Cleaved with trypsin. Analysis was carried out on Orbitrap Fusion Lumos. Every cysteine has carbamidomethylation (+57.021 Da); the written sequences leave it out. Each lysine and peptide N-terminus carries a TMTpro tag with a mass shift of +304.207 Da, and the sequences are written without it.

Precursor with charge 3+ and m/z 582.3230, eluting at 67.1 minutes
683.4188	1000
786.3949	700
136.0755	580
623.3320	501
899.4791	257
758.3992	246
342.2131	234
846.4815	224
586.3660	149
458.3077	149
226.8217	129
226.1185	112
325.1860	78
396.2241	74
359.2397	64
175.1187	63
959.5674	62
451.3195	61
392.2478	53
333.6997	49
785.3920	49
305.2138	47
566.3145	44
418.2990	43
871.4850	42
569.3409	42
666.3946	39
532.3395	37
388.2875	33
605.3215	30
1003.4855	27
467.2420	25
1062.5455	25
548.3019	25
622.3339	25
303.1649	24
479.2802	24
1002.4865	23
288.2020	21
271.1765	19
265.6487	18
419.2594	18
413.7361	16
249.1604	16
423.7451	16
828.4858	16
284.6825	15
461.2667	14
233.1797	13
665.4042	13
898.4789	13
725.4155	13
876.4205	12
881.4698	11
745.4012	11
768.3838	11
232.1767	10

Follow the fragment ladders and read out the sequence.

The neutral mass of the precursor (m/z 582.3230, 3+) is 1743.947 Da.

y ions read from the C-terminal end; the starting point is water plus a proton (19.018):
y1 175.1187: +156.1009 = R
y2 288.2020: +113.0833 = L/I
y3 359.2397: +71.0377 = A
y4 458.3077: +99.0680 = V
y5 586.3660: +128.0583 = Q
y6 683.4188: +97.0528 = P
y7 846.4815: +163.0627 = Y
y8 959.5674: +113.0859 = L/I
From the last y ion to the whole peptide (MH+): 785.39 = a gap, left open

Start at 1.007 (a proton) and follow the b series from the N-terminus:
b1 392.2478: +391.2405 = S with the terminal +304.21
b2 479.2802: +87.0324 = S
b3 566.3145: +87.0343 = S
b4 623.3320: +57.0175 = G
b5 786.3949: +163.0629 = Y
b6 899.4791: +113.0842 = L/I
b7 1062.5455: +163.0664 = Y

Peptide matched to the spectrum: SSSGYLYPQVALR, computed mass 1743.948 Da. Telling L from I takes more than these masses.

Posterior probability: 99%
Explained peaks: 683.4188: y(6) | 786.3949: b(5) | 136.0755: immonium Y | 623.3320: b(4) | 899.4791: b(6) | 758.3992: a(5) | 342.2131: y(6)++ | 846.4815: y(7) | 586.3660: y(5) | 458.3077: y(4) | 226.1185: int PQ | 325.1860: int PQV | 396.2241: int PQVA | 359.2397: y(3) | 175.1187: y(1) | 959.5674: y(8) | 392.2478: b(1) | 333.6997: y(6)-NH3++ | 305.2138: intact tag | 566.3145: b(3) | 871.4850: a(6) | 569.3409: y(5)-NH3 | 666.3946: y(6)-NH3 | 605.3215: b(4)-H2O | 1062.5455: b(7) | 548.3019: b(3)-H2O | 479.2802: b(2) | 288.2020: y(2) | 271.1765: y(2)-NH3 | 423.7451: y(7)++ | 461.2667: b(2)-H2O | 881.4698: b(6)-H2O | 768.3838: b(5)-H2O